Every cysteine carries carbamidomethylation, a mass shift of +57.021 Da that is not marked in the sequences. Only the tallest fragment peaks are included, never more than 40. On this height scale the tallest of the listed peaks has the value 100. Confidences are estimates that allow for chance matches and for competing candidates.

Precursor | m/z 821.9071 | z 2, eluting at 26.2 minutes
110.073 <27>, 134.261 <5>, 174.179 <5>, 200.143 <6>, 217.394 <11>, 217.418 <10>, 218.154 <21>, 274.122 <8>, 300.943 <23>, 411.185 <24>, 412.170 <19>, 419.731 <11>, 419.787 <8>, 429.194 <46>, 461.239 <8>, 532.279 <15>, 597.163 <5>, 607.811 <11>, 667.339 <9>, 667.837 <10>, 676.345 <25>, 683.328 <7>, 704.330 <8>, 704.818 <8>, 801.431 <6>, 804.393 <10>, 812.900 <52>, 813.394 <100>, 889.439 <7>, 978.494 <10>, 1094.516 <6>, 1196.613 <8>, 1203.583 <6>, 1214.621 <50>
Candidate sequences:
1) QYHPDINKDAGADAK (0.90)
Modified residues: none; Elemental formula: C70H107N21O25; Calculated mass: 1641.7747 Da; Error: +15.2 ppm; Share of listed intensity explained: 82%; Protein match: Chaperone protein DnaJ (dnaJ, A0A1D2LEQ7); Position in protein: 31-45; Observed mass: 1641.800 Da
Explained peaks:
  110.073 immonium H
  200.143 y2-18
  218.154 y2
  274.122 b2-18
  411.185 b3-18
  412.170 b3-17
  429.194 b3
  461.239 y5
  532.279 y6
  607.811 y12^2
  667.339 y13-18^2
  667.837 y13-17^2
  676.345 y13^2
  704.330 b13-18^2
  704.818 b13-17^2
  812.900 prec-18^2
  813.394 prec-17^2
  889.439 y9
  978.494 b8-18
  1094.516 b9-17
  1196.613 y12-18
  1214.621 y12

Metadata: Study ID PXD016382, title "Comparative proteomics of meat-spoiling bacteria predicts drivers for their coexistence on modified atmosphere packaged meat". Sample conditions: material: bacterial cells; medium: meat simulation medium; time: exponential growth phase. Proteins were subjected to digestion with trypsin. MS/MS on Q Exactive HF-X, fragmentation by HCD.